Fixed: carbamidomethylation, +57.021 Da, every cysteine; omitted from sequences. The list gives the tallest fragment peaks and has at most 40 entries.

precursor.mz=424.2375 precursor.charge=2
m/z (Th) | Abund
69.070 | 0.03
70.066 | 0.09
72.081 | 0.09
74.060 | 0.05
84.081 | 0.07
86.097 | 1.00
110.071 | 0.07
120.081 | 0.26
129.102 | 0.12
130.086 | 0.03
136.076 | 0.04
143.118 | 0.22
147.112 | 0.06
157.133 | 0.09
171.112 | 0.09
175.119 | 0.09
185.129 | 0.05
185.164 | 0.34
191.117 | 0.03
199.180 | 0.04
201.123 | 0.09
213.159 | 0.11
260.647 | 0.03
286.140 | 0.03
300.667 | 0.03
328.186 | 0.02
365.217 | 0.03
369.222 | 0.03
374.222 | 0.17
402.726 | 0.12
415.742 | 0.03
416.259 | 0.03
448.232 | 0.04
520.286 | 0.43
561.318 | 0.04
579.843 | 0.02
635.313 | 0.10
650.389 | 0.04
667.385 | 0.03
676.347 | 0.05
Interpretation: IVDPFTR (prob. 65%); else anything else (prob. 35%)
Neutral mass: 846.460 Da
Fragment ions: 70.066 (P immonium); 72.081 (V immonium); 74.060 (T immonium); 86.097 (L/I immonium); 120.081 (F immonium); 175.119 (y1); 185.164 (a2); 213.159 (b2); 260.647 (y4^2); 328.186 (b3); 520.286 (y4); 635.313 (y5)
Probably mixed in: GIDLLCR (2+), giving 171.112 (b2); 286.140 (b3); 448.232 (y3); 561.318 (y4); 676.347 (y5)

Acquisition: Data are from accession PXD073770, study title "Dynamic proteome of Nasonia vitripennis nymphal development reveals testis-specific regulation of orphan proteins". The sample comes from Nasonia vitripennis. The proteins were cleaved with trypsin. Run on Q Exactive HF.